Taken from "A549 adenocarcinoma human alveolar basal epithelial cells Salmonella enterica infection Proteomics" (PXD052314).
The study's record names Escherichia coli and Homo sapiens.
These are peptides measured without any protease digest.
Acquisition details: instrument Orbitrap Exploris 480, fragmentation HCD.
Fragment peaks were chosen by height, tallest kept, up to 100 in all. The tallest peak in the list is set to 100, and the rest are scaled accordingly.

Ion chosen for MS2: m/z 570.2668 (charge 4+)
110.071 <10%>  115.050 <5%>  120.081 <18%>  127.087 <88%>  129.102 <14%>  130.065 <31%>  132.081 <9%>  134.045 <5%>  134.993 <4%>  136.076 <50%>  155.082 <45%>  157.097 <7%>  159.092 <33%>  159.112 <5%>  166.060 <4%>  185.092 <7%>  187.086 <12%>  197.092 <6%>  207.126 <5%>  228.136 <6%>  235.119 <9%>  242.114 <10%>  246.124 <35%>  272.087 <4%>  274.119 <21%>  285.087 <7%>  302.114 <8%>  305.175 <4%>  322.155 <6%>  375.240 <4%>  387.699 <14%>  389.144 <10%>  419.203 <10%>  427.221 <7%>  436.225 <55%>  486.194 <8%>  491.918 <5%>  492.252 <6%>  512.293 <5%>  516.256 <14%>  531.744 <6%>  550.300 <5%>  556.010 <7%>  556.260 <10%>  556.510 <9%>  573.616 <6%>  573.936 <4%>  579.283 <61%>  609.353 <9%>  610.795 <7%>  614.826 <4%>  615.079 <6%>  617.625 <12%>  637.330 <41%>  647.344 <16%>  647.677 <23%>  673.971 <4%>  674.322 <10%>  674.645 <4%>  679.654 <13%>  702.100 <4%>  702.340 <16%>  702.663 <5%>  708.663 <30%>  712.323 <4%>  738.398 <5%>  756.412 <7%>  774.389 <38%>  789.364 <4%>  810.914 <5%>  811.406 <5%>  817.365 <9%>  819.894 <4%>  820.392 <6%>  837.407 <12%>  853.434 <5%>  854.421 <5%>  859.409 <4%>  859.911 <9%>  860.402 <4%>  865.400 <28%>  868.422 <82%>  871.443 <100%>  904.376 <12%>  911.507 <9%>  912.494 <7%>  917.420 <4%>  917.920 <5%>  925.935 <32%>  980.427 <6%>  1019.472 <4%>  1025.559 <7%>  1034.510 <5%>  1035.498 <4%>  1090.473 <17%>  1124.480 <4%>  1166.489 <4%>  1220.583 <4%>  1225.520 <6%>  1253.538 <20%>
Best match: GPSWDPFRDWYPHSRLFD
Confidence: 99%
Other possibilities: none close
PTMs: none
Precursor error: -0.5 ppm
Backbone bonds with an ion: 13 of 17
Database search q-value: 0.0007
From protein: Heat shock protein beta-1 (HSPB1, P04792)
Protein positions: 13-30
Stretches of unproven order: F7-D9, R15-F17
What each peak is:
871.443  y7
127.087  a2
868.422  y13²⁺
579.283  y13³⁺
436.225  y7²⁺
136.076  Y immonium
155.082  b2
637.330  y5
774.389  y6
246.124  int. SW-CO
159.092  W immonium
925.935  y14²⁺
708.663  y16³⁺
865.400  int. PFRDWY
274.119  int. SW
120.081  F immonium
702.340  int. PFRDW
516.256  int. DPFR
387.699  y6²⁺
679.654  y15³⁺
617.625  y14³⁺
110.071  H immonium
419.203  int. FRD
242.114  b3
556.260  y17⁴⁺ iso1
389.144  int. SWD
859.911  y13-NH3²⁺
235.119  int. PH
556.510  y17⁴⁺ iso2
302.114  int. WD
556.010  y17⁴⁺
157.097  int. PS-CO
610.795  y9²⁺
185.092  int. PS
427.221  y7-H2O²⁺
820.392  y12²⁺ iso1
207.126  int. PH-CO
917.920  y14-NH3²⁺ iso1
550.300  y4
134.045  y1
1034.510  y8
854.421  y7-NH3
853.434  y7-H2O
819.894  y12²⁺
1220.583  y9
859.409  y13-H2O²⁺
917.420  y14-NH3²⁺